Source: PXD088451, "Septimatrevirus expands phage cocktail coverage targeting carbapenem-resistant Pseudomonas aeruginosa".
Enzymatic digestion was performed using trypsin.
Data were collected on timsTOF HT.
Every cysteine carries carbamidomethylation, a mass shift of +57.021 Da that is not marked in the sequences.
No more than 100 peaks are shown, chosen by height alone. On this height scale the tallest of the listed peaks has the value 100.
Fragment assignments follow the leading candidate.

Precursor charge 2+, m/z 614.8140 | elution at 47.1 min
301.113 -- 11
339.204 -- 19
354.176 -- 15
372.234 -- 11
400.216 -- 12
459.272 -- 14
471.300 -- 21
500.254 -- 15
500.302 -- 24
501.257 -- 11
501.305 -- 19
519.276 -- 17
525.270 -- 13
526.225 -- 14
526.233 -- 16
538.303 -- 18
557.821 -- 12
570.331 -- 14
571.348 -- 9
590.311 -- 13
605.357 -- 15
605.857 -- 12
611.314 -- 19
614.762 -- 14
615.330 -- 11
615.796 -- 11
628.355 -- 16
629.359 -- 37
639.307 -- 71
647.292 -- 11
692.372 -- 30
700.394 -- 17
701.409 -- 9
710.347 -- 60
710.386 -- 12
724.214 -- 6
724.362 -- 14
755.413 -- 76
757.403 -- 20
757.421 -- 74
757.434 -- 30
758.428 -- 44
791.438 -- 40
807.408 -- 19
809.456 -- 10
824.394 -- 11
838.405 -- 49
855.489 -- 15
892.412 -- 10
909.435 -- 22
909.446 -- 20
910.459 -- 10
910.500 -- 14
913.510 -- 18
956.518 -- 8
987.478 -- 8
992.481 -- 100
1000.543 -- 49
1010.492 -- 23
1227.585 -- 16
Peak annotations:
* 519.276 = y5
* 590.311 = y6 +A
* 301.113 = b3 +NAD
* 526.225 = b5 +PQ
* 639.307 = b6 +L
* 710.347 = b7 +A
* 838.405 = b8 +Q
* 909.446 = b9 +A
* 1010.492 = b10 +T
* 910.500 = y9-H2O
* 892.412 = b9-NH3
* 992.481 = b10-H2O
* 611.314 = a6
* 339.204 = internal PQL
* 400.216 = internal QATV
Best hit: NADPQLAQATVT (99%)
Chemical formula: C51H85N15O20
Theoretical neutral mass: 1227.6095 Da
Matched intensity: 34%
Bond coverage: 7 of 11
Protein match: Uncharacterized protein (A0A6M4B9K2)
Residues: 122-133
Observed mass: 1227.613 Da
Specificity: one end was not made by the enzyme
Residues whose order the peaks leave open: N1-D3, P4-Q5, V11-T12